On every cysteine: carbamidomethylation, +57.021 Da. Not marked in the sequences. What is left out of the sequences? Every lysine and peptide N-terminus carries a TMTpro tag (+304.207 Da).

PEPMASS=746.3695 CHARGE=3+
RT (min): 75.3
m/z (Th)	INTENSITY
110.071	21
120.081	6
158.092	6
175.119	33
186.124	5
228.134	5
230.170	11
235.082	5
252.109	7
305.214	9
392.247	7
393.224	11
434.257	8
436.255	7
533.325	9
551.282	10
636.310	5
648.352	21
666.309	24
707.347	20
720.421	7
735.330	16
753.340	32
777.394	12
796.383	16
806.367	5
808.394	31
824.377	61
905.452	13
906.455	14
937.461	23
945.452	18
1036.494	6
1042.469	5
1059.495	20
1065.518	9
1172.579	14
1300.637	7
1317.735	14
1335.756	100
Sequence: MDDSALQLNHTANEFAR [99%]
Modifications: only the fixed ones
Calculated monoisotopic mass: 2236.0867 Da
Share of listed intensity explained: 66%
Bond coverage: 14 of 16
Measured neutral mass: 2236.087 Da
Matched peaks: 175.12 is y1, 393.22 is y3, 636.31 is y5, 707.35 is y6, 808.39 is y7, 945.45 is y8, 1059.50 is y9, 1172.58 is y10, 1300.64 is y11, 436.26 is b1, 551.28 is b2, 666.31 is b3, 753.34 is b4, 824.38 is b5, 937.46 is b6, 1065.52 is b7, 158.09 is y1-17, 1042.47 is y9-17, 777.39 is y14-18^2, 735.33 is b4-18, 806.37 is b5-18, 796.38 is a5, 228.13 is internal-LN, 252.11 is internal-NH, 110.07 is imm. H, 120.08 is imm. F, 305.21 is tag ion

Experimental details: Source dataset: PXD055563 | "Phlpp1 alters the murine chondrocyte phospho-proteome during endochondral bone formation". Sample: Mus musculus. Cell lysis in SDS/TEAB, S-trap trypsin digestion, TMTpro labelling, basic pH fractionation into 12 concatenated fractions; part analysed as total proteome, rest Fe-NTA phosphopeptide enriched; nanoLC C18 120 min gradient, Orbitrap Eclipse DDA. Protein digestion was performed with trypsin.